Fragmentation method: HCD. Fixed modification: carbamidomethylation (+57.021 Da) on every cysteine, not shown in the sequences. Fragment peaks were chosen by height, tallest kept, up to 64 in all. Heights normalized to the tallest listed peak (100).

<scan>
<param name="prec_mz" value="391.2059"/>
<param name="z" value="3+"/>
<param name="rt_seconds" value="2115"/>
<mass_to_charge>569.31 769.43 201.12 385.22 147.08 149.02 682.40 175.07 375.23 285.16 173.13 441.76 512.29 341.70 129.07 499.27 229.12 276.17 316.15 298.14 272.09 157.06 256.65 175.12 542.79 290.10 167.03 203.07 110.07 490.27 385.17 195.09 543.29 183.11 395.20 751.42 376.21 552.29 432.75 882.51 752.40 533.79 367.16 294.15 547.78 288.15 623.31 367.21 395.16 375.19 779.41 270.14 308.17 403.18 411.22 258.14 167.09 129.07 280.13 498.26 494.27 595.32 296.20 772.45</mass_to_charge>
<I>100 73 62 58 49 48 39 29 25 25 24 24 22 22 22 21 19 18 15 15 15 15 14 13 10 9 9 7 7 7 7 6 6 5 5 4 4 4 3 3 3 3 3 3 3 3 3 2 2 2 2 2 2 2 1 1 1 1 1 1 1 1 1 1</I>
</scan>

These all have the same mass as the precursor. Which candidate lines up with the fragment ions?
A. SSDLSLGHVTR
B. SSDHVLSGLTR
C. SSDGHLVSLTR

SSDLSLGHVTR, listed as A. Matches (b and y ions) = 18 for A, 8 for B and 8 for C.

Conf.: near certain, 99%
Assignments: 569.31: y5; 769.43: y7; 201.12: internal LS; 385.22: y7^2; 147.08: a2; 682.40: y6; 175.07: b2; 375.23: y3; 285.16: y5^2; 173.13: internal LS-CO; 441.76: y8^2; 512.29: y4; 341.70: y6^2; 499.27: y9^2; 229.12: internal DL; 276.17: y2; 316.15: internal SDL; 298.14: internal SDL-H2O; 272.09: b3-H2O; 157.06: b2-H2O; 256.65: y4^2; 175.12: y1; 542.79: y10^2; 290.10: b3; 203.07: internal SD; 110.07: immonium H; 490.27: y9-H2O^2; 385.17: b4-H2O; 195.09: internal GH; 183.11: internal LS-H2O; 395.20: internal SLGH; 751.42: y7-H2O; 376.21: y7-H2O^2; 552.29: y5-NH3; 432.75: y8-H2O^2; 882.51: y8; 752.40: y7-NH3; 533.79: y10-H2O^2; 294.15: internal GHV; 375.19: a4; 308.17: internal LGH; 403.18: b4; 258.14: internal SLG; 167.09: internal GH-CO